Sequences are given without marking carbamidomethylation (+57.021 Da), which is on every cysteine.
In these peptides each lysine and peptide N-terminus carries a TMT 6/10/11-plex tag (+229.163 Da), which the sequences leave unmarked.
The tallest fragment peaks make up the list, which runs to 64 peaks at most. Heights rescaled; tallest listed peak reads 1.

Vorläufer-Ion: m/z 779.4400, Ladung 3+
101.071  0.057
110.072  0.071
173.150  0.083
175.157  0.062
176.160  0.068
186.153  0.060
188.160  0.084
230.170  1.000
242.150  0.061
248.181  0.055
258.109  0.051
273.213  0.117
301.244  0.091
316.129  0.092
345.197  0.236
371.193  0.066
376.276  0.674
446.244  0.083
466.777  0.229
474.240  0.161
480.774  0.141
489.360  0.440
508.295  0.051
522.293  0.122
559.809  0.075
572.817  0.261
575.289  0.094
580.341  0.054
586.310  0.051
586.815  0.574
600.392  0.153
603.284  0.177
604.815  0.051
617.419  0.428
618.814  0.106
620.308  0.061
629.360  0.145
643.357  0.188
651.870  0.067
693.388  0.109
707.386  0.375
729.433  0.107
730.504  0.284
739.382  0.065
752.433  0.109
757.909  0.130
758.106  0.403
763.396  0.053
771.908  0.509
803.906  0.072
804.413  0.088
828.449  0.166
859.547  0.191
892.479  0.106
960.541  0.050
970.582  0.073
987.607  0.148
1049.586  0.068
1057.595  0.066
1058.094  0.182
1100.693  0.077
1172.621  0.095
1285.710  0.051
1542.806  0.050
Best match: DEEKM(ox)ELQEIQLK
Match probability: 0.50
Lower-ranked matches: DEEKM(ox)EIQEIQLK (0.50)
Precursor neutral mass: 2335.298 Da
Peak annotations for the leading candidate:
| m/z | ion |
|---|---|
| 101.07 | immonium Q |
| 230.17 | cleaved tag |
| 345.20 | b1 |
| 371.19 | internal ELQ |
| 376.28 | y1 |
| 446.24 | a2 |
| 474.24 | b2 |
| 480.77 | b4^2 |
| 489.36 | y2 |
| 575.29 | a3 |
| 600.39 | y3-NH3 |
| 603.28 | b3 |
| 617.42 | y3 |
| 618.81 | b6^2 |
| 730.50 | y4 |
| 739.38 | b8^2 |
| 758.11 | precursor-CH4SO^3 |
| 803.91 | b9^2 |
| 804.41 | b9^2 13C |
| 859.55 | y5 |
| 960.54 | b4 |
| 970.58 | y6-NH3 |
| 987.61 | y6 |
| 1100.69 | y7 |
| 1172.62 | b6-CH4SO |
| 1285.71 | b7-CH4SO |
| 1542.81 | b9-CH4SO |

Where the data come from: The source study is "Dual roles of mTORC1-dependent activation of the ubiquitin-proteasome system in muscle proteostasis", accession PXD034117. Sample origin: Mus musculus. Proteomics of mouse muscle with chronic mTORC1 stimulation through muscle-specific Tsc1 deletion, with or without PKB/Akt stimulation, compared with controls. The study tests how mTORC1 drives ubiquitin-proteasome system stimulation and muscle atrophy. Sample details: material: skeletal muscle. Digestion of the proteins employed trypsin. Instrument used: Q Exactive HF.